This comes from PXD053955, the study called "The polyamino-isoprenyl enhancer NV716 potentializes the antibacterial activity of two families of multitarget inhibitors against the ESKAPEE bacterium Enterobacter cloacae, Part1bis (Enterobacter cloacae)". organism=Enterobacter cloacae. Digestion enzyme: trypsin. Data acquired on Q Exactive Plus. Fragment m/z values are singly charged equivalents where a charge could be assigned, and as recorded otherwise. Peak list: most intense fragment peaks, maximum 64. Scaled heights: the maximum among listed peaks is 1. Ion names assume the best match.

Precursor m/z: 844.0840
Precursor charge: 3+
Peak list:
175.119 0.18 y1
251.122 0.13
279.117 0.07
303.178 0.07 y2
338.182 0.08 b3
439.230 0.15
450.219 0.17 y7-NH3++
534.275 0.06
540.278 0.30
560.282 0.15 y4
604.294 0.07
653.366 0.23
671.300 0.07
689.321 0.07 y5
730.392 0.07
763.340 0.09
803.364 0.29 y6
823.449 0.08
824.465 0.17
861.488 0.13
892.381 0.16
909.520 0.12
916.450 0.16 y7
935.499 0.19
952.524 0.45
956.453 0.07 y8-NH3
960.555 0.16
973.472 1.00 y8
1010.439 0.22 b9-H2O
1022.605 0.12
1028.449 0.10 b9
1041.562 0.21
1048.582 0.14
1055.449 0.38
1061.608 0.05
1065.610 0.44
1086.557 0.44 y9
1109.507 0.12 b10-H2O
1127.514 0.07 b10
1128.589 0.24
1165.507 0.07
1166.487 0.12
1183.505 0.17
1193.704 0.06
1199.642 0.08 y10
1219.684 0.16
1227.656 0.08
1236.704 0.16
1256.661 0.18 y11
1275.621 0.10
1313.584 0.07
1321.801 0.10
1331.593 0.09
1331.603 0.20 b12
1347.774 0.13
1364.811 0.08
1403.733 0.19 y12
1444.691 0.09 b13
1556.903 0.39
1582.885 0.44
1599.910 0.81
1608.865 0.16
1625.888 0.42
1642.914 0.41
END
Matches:
1. IHSGEM[Oxidation]QQTVFGILGINEQEQR, almost certain, 99%
Share of listed intensity explained: 32% | Bonds covered: 13 of 21 | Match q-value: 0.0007